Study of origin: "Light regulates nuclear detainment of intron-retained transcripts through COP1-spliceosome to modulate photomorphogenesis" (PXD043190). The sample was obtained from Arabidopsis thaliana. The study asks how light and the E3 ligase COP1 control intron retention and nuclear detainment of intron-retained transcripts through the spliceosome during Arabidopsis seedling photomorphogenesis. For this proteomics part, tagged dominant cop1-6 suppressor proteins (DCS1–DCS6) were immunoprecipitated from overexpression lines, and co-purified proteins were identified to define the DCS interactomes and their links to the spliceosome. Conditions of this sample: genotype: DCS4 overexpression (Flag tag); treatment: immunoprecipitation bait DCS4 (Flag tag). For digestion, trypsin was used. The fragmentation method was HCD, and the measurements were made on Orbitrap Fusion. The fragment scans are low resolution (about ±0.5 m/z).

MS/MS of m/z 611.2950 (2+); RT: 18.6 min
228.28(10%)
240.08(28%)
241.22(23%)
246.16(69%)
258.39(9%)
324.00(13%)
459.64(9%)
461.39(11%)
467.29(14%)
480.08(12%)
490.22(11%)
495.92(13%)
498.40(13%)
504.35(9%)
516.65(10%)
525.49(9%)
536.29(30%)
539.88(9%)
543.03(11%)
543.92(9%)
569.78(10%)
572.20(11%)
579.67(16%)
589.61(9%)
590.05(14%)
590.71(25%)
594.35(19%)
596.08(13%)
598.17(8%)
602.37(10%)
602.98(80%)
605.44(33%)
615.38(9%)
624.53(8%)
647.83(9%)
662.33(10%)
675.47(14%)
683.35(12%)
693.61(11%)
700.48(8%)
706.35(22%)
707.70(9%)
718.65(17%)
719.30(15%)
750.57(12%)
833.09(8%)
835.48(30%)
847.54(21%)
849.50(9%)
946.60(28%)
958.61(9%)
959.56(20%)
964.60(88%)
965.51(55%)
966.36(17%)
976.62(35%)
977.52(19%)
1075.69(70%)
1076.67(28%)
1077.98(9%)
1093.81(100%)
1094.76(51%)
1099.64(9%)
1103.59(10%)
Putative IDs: {"KEEETTEEVK": "99%"}
Formula: C50H84N12O23
Calculated monoisotopic mass: 1220.5772 Da
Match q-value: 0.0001
Measured neutral mass: 1220.575 Da
Peaks accounted for:
m/z 228.28: y2-H2O
m/z 246.16: y2
m/z 258.39: b2
m/z 498.40: b4-H2O
m/z 504.35: y4
m/z 602.37: precursor-H2O++
m/z 605.44: y5
m/z 700.48: b6-H2O
m/z 706.35: y6
m/z 718.65: b6
m/z 835.48: y7
m/z 847.54: b7
m/z 946.60: y8-H2O
m/z 958.61: b8-H2O
m/z 959.56: b8-NH3
m/z 964.60: y8
m/z 965.51: y8 M+1
m/z 976.62: b8
m/z 977.52: b8 M+1
m/z 1075.69: b9
m/z 1076.67: b9 M+1
m/z 1093.81: y9
m/z 1094.76: y9 M+1